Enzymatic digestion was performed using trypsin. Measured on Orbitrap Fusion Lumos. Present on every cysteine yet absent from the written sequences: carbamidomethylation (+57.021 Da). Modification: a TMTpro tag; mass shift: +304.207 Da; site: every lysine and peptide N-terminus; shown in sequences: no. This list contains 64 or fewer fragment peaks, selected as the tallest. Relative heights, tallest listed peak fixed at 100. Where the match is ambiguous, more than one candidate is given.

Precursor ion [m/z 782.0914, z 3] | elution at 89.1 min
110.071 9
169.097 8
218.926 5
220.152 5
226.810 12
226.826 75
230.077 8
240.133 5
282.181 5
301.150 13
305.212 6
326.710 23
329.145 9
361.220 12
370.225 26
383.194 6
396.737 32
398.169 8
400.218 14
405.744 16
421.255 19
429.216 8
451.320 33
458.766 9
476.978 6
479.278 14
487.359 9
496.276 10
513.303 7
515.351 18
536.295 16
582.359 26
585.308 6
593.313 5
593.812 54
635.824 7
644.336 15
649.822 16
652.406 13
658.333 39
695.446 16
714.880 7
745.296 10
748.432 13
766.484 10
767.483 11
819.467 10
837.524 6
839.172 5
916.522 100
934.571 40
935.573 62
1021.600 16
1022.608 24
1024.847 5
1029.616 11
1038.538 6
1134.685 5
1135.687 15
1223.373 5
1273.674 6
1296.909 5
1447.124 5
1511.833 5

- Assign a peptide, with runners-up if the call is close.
  1. PLHSAFNDEIPAIVDVFR, probability 99%

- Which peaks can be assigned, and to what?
  421.26 y3 | 748.43 y6 | 819.47 y7 | 916.52 y8 | 458.77 y8 2+ | 1029.62 y9 | 1273.67 y11 | 515.35 b2 | 652.41 b3 | 326.71 b3 2+ | 370.23 b4 2+ | 405.74 b5 2+ | 479.28 b6 2+ | 536.30 b7 2+ | 593.81 b8 2+ | 658.33 b9 2+ | 714.88 b10 2+ | 361.22 b4-H2O 2+ | 396.74 b5-H2O 2+ | 585.31 b8-NH3 2+ | 649.82 b9-NH3 2+ | 487.36 a2 | 169.10 internal-PA | 230.08 internal-ND | 282.18 internal-IPA | 496.28 internal-PAIVD | 110.07 imm H | 305.21 whole tag

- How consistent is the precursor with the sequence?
  Error -1.0 ppm vs. calculated m/z 782.0922.

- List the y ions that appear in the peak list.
  y3, y6, y7, y8, y9 and y11.

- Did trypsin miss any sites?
  None were missed.

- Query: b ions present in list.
  b2, b3, b4, b5, b6, b7, b8, b9 and b10.